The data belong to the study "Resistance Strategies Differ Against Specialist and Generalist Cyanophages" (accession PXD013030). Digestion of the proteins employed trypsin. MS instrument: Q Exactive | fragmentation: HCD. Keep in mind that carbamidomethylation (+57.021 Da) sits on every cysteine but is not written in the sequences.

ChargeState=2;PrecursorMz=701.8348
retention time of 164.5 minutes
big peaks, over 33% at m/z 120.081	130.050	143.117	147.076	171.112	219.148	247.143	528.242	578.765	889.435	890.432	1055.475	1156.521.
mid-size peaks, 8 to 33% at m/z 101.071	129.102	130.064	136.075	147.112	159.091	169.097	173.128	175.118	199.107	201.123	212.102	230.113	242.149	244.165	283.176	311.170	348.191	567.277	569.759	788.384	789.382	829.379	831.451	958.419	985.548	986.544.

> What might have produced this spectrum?
FVTPEQFDTYR
Confidence in the match: very high
Also possible: none found

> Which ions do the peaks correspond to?
y8 (1055.48) | a2 (219.15) | Imm-F (120.08) | y8++ (528.24) | b2 (247.14) | y9++ (578.77) | y9 (1156.52) | y1 (175.12) | int. VT (201.12) | Imm-Y (136.08) | int. VT-CO (173.13) | b3 (348.19) | y6 (829.38) | Imm-Q (101.07) | int. TP (199.11) | y7 (958.42) | y9-H2O++ (569.76)
Probable second peptide in the scan: AVAIMKAASAALITNTNSQPK, charge 3, m/z 700.72; its peaks: y1 (147.11) | b2 (171.11) | b3 (242.15) | y2 (244.17) | y7 (788.38) | y8 (889.44) | b11 (985.55)